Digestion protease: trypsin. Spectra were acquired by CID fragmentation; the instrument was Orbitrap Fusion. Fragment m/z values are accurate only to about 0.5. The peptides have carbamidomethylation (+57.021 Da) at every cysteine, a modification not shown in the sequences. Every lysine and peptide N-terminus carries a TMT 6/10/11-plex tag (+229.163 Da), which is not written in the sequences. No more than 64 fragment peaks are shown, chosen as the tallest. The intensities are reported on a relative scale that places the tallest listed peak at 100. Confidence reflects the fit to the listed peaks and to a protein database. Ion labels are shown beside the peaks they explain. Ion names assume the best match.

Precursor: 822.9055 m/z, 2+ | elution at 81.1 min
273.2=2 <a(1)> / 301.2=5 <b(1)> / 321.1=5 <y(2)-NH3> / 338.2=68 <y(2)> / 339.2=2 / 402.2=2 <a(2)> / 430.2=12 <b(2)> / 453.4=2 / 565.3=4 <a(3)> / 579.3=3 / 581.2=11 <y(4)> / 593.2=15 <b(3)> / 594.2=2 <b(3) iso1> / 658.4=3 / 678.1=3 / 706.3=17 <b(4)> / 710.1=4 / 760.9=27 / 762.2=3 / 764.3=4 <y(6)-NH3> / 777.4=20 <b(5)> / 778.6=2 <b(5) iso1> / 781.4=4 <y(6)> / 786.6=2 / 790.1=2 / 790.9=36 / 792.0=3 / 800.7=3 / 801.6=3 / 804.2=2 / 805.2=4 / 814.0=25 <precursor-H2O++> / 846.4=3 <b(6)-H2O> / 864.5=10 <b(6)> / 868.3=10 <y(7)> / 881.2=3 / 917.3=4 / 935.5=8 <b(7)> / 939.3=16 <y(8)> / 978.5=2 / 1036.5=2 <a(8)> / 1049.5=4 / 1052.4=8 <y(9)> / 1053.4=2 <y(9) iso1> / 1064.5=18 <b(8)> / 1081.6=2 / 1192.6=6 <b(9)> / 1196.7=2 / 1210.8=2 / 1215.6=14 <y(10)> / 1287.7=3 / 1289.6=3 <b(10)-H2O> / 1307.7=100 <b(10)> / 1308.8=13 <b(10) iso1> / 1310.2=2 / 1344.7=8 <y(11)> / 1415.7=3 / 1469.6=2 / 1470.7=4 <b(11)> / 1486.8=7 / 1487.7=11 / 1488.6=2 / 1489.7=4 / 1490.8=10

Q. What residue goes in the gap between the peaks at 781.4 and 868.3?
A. The distance between the peaks is 86.9, which fits the residue mass of serine (S), 87.0.

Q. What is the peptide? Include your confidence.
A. AEYLASAEQDYR
Chance of being right: 99%

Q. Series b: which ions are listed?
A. b1, b2, b3, b4, b5, b6, b7, b8, b9, b10 and b11.

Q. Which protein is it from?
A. Root hair defective 3 GTP-binding protein (RHD3) (PAPYR_8144, A0ABQ8UCS2), residues 264 to 275.